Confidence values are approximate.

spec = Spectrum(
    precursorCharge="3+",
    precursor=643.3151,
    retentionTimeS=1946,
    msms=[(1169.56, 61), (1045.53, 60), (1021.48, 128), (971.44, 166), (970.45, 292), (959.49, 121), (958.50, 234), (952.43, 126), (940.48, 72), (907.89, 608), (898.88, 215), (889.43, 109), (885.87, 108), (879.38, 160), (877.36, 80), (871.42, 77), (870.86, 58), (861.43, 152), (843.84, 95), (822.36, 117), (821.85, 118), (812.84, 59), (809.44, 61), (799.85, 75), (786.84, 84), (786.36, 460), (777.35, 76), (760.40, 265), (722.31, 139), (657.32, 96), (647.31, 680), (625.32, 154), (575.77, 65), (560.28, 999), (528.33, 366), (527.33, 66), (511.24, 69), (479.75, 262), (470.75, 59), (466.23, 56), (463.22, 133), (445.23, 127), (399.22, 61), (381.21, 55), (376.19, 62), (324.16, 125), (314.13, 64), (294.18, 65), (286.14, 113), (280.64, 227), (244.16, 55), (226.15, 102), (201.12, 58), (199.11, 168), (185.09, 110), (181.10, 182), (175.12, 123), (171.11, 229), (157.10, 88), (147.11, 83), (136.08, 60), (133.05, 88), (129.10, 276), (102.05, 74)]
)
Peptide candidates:
#1 KPTSGGEEPSPTLSPSGSGR - 99%
Elemental formula: C79H130N24O32
Precursor error: -2.5 ppm
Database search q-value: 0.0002
Neutral mass: 1926.923 Da
Stretches of unproven order: K1-P2, T3-E7, G17-G19
Assigned peaks:
175.12 → y1
376.19 → y4
463.22 → y5
560.28 → y6
280.64 → y6²⁺
647.31 → y7
324.16 → y7²⁺
760.40 → y8
861.43 → y9
958.50 → y10
479.75 → y10²⁺
1045.53 → y11
226.15 → b2
657.32 → b7
786.36 → b8
970.45 → b10
940.48 → y10-H2O
470.75 → y10-H2O²⁺
199.11 → b4-NH3²⁺
511.24 → b6-NH3
952.43 → b10-H2O
575.77 → b12-H2O²⁺
157.10 → int(PS-CO)
185.09 → int(PS)
201.12 → int(LS)
286.14 → int(PTS)
314.13 → int(EPS)
399.22 → int(SPTL)
102.05 → imm E

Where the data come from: Species of origin: Marchantia polymorpha. Digest: trypsin. Fragment spectra were generated by HCD and measured on Q Exactive Plus.